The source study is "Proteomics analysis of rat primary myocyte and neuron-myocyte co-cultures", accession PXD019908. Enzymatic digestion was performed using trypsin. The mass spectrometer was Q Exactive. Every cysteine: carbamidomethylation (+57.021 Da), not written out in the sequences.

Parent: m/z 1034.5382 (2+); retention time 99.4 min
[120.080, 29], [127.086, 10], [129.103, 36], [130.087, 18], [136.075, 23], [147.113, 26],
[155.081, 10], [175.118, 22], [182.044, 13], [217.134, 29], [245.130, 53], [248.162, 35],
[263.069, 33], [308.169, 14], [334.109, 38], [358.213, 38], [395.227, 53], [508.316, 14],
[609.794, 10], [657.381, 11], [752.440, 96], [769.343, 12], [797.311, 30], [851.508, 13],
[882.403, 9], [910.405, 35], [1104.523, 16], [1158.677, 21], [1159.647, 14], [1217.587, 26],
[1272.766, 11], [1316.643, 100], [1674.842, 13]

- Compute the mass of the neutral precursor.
  First m/z − 1.00728, then × 2: 2067.062 Da.

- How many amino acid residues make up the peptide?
  Residues: 19.

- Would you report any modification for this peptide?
  No, nothing to report.

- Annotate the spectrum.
  b(13) = 1316.643; y(6) = 752.440; int PF = 245.130; y(3) = 395.227; int PFI = 358.213; y(1)-H2O = 129.103; b(9) = 910.405; y(2) = 248.162; b(8) = 797.311; imm(F) = 120.080; int PF-CO = 217.134; b(12) = 1217.587; y(1) = 147.113; y(10) = 1158.677; y(1)-NH3 = 130.087; y(4) = 508.316; y(7) = 851.508; b(2) = 155.081; a(2) = 127.086

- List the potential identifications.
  {"GPSSEAMHLGHLVPFIFTK": "almost certain, 99%"}

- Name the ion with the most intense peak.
  m/z 1316.643 is labelled b(13), which refers to the first 13 residues (GPSSEAMHLGHLV), charge 1+.

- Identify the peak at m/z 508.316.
  m/z 508.316 is y(4): the last 4 residues (IFTK), charge 1+.

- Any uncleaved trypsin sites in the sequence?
  Count: 0.

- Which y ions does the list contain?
  y1, y2, y3, y4, y6, y7 and y10.